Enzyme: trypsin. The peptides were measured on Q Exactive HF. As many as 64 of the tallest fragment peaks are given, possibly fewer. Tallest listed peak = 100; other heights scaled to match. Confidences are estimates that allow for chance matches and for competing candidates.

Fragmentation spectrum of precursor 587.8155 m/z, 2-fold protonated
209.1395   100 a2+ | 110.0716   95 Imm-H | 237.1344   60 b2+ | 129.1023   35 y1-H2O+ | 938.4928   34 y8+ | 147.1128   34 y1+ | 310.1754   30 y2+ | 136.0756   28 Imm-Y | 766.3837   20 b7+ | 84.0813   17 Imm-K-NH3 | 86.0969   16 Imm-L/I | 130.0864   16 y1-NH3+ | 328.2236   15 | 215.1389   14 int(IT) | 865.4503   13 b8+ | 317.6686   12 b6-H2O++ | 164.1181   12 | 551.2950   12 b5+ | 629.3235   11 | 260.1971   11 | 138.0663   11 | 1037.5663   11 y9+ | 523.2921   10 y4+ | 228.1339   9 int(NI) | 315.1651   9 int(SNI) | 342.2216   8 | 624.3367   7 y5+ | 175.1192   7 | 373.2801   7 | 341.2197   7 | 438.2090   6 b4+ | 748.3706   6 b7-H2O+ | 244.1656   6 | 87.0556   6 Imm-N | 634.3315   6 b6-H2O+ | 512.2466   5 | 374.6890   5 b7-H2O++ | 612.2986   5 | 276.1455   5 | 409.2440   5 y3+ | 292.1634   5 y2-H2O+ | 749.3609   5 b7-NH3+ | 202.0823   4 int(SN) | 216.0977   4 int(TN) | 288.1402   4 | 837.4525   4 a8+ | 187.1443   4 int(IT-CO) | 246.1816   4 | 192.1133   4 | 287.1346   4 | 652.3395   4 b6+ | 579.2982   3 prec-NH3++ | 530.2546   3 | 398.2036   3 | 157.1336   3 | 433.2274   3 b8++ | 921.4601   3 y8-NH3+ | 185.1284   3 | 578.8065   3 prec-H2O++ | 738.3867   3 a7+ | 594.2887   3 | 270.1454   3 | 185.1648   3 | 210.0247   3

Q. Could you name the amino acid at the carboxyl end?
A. K = lysine.

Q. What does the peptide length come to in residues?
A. The peptide is 10 residues long.

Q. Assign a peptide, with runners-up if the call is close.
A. HVSNITNVYK, probability 0.99

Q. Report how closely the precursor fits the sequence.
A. Calculated m/z 587.8144 implies an error of +1.9 ppm.